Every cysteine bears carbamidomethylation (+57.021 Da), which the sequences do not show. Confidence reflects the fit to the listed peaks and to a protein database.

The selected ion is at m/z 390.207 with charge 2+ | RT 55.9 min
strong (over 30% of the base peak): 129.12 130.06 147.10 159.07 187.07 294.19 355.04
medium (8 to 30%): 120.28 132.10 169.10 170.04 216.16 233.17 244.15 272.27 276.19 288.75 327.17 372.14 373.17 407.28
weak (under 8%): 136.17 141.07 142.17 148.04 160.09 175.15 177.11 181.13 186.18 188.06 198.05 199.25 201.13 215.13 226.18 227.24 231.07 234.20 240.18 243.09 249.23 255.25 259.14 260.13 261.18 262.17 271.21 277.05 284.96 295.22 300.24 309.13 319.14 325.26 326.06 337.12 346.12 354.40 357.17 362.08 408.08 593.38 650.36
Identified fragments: {"y1 +K": 147.10, "y3 +GG": 261.18, "b2 +KD": 244.15, "b3 +K": 372.14, "b5++ +M[Oxidation]G": 288.75, "y1-H2O": 129.12, "y2-H2O": 186.18, "b2-H2O": 226.18, "a2": 216.16}
Match: KDKM[Oxidation]GGK - 0.99
PTMs: oxidation on M4; Chemical formula: C31H58N10O11S; Calculated mass: 778.4007 Da; Share of listed intensity explained: 23%; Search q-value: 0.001; Source protein: Dynein axonemal assembly factor 19 (DNAAF19, Q8IW40); Residues: 62-68; Precursor neutral mass: 778.399 Da; Stretches of unproven order: K1-D2

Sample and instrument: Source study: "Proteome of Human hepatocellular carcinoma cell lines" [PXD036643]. Sample species: Homo sapiens. Proteomic profiling of nine commonly used hepatocellular carcinoma cell lines, with each cell line's digest fractionated by high-pH reversed-phase chromatography into six fractions and analysed by data-dependent LC-MS/MS. The aim is a proteome overview of the cell lines and a spectral library for DIA quantification. The runs here are the six fractions of one replicate of the HCCLM3 cell line. Protease for the digest: trypsin. Spectra were acquired by HCD fragmentation; the instrument was Q Exactive HF. Low-resolution MS/MS; allow 0.5 m/z on fragment masses.